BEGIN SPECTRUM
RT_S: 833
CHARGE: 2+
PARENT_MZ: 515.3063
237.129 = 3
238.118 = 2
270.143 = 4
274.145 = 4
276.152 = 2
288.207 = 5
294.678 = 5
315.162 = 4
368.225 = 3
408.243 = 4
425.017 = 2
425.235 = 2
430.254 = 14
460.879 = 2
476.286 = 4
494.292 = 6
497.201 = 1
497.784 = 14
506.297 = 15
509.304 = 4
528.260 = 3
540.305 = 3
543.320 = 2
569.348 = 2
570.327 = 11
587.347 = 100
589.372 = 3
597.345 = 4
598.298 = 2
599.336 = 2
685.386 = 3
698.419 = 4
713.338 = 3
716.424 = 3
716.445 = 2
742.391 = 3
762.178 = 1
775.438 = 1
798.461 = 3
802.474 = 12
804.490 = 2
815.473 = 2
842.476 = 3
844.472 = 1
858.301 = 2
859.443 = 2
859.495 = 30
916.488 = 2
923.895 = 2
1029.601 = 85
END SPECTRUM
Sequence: GLGSKPTTLR, near certain
Modified residues: none; Precursor error: +0.2 ppm; Matched intensity: 73%; Bond coverage: 6 of 9; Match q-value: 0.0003; Protein match: SusD family protein (SAMN05444388_11092, A0A1M5SQE6); Position in protein: 235-244; Species: Flavobacterium johnsoniae
Ions assigned: y2+ at 288.207, b4+ at 315.162, y8++ at 430.254, p-H2O++ at 506.297, b6+ at 540.305, y5-H2O+ at 569.348, y5-NH3+ at 570.327, y5+ at 587.347, y6-NH3+ at 698.419, b8+ at 742.391, y7+ at 802.474, y8-NH3+ at 842.476, y8+ at 859.495, p+ at 1029.601

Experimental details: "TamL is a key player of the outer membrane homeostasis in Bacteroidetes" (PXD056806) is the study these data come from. The analysed material came from Flavobacterium johnsoniae. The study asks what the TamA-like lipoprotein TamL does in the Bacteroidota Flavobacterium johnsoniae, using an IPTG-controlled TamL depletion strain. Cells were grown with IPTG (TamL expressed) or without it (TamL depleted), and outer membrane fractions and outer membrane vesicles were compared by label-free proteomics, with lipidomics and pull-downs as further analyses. Sample details: medium: CYE medium. The sample was digested using trypsin. The spectra were recorded on timsTOF Pro.